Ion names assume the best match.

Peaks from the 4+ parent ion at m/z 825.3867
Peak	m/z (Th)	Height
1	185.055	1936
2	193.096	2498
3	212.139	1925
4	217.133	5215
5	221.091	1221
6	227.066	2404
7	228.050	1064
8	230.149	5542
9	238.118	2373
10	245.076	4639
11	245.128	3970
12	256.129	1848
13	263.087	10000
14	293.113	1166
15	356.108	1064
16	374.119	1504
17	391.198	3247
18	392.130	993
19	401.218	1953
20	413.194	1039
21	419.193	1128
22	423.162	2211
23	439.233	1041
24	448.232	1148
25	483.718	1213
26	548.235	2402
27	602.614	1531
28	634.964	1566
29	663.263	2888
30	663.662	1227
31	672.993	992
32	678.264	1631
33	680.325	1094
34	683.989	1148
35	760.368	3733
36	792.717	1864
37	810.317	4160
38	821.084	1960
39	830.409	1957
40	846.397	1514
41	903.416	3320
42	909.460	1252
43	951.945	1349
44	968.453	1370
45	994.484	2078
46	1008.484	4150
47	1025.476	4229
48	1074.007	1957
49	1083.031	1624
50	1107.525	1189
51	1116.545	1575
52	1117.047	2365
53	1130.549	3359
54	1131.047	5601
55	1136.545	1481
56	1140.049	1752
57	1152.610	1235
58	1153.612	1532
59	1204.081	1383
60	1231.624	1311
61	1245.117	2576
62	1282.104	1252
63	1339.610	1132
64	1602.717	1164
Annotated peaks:
263.09	y2 +DE
392.13	y3 +E
810.32	y7
230.15	b2 +TK
968.45	b9
1083.03	b19^2
1140.05	b20^2 +N
760.37	b20^3
792.72	b21^3 +P
1245.12	b22^2 +L
830.41	b22^3
245.08	y2-H2O
374.12	y3-H2O
212.14	b2-H2O
1074.01	b19-H2O^2
1131.05	b20-H2O^2
238.12	int(PTG-H2O)
256.13	int(PTG)
419.19	int(PTGY)
448.23	int(NPHV)
548.24	int(PTGYE)
663.26	int(PTGYED)
Rank 1: TKPFPWGD(-18.01)GNHTLFHNPHVNPLPTGYEDE (25%) / TKPFPWGDGNHT(-18.01)LFHNPHVNPLPTGYEDE (5%)
The doubt is over which residue is modified.
Precursor neutral mass: 3297.518 Da

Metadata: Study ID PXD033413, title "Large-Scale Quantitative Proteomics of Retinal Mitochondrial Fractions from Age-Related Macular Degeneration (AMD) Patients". Sample from Homo sapiens. The peptides come from proteins digested with trypsin. The peptides were measured on Orbitrap Fusion Lumos.